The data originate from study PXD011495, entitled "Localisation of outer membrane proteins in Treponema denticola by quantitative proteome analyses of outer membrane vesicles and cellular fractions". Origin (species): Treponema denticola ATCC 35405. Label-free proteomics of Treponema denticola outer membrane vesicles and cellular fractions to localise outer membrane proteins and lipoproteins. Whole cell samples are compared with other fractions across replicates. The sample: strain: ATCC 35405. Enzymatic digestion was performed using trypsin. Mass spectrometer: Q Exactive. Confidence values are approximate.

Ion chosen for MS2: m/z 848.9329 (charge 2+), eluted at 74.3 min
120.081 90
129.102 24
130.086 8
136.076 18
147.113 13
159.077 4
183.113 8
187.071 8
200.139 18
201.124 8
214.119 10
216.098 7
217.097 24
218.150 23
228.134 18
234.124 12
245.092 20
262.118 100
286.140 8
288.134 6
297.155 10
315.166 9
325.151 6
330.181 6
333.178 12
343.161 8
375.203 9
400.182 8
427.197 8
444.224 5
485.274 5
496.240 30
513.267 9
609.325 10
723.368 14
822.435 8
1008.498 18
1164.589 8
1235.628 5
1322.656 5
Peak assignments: y1 +K at 147.113, y2 +A at 218.150, y3 +D at 333.178, y4 +Y at 496.240, y5 +I at 609.325, y6 +N at 723.368, y7 +V at 822.435, y9 +GE at 1008.498, y11 +GV at 1164.589, y12 +A at 1235.628, y13 +S at 1322.656, b2 +FN at 262.118, b3 +L at 375.203, y1-H2O at 129.102, y1-NH3 at 130.086, y2-H2O at 200.139, y2-NH3 at 201.124, y3-H2O at 315.166, b2-NH3 at 245.092, b4-H2O at 444.224, a2 at 234.124, internal SA at 159.077, internal GE at 187.071, internal VN at 214.119, internal SAG at 216.098, internal NL at 228.134, internal VGE at 286.140, internal EVN-H2O at 325.151, internal EVN at 343.161, internal GEVN at 400.182, Imm-F at 120.081, Imm-Y at 136.076
ID: FNLSAGVGEVNIYDAK, 99%
Modified residues: none; Mass error: +2.6 ppm; Share of listed intensity explained: 88%; Cleavages seen: 12 of 15; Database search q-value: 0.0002; Protein: Conserved domain protein (TDE_1862, Q73LK0); Position in protein: 194-209; Observed mass: 1695.851 Da; Order not fixed by the main ion series: F1-N2, G6-V7, G8-E9